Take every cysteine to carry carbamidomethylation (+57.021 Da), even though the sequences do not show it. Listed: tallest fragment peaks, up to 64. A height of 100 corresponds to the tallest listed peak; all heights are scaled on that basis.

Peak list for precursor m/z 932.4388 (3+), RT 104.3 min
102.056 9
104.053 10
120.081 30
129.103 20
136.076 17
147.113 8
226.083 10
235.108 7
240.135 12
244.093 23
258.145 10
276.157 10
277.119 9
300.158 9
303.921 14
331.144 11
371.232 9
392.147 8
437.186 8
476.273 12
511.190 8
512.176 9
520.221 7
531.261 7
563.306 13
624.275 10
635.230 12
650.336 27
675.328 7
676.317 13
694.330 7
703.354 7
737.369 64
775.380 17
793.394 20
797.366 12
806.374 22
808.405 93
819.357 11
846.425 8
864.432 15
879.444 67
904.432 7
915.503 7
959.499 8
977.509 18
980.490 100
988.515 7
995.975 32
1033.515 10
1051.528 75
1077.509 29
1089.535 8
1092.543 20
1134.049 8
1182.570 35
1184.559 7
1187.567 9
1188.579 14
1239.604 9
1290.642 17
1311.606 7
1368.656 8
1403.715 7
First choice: EGGGNNLYGEEMVQALEQLKDSEER
P(correct): 60%
Alternative assignments: something unlisted (40%)
Observed mass: 2794.295 Da
Labelled peaks: 995.975 [y17^2], 1077.509 [y18^2 +Y], 1134.049 [y19^2 +L], 244.093 [b3 +EGG], 650.336 [y11-18^2], 1182.570 [y20-17^2], 226.083 [b3-18], 511.190 [b6-18], 512.176 [b6-17], 624.275 [b7-18], 102.056 [a1], 104.053 [immonium M], 136.076 [immonium Y]
Probable co-eluting peptide: EKLCYVALDFENEMATAASSSSLEK (3+, m/z 931.77): 147.113 [y1], 258.145 [b2], 276.157 [y2], 371.232 [b3], 476.273 [y4], 531.261 [b4], 563.306 [y5], 737.369 [y7], 793.394 [b6], 808.405 [y8], 864.432 [b7], 879.444 [y9], 977.509 [b8], 980.490 [y10], 1051.528 [y11], 1092.543 [b9], 1239.604 [b10], 1311.606 [y13], 1368.656 [b11]

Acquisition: Species: Mus musculus. The protease used was trypsin. The mass spectrometer used was Q Exactive HF-X, with HCD as the fragmentation method.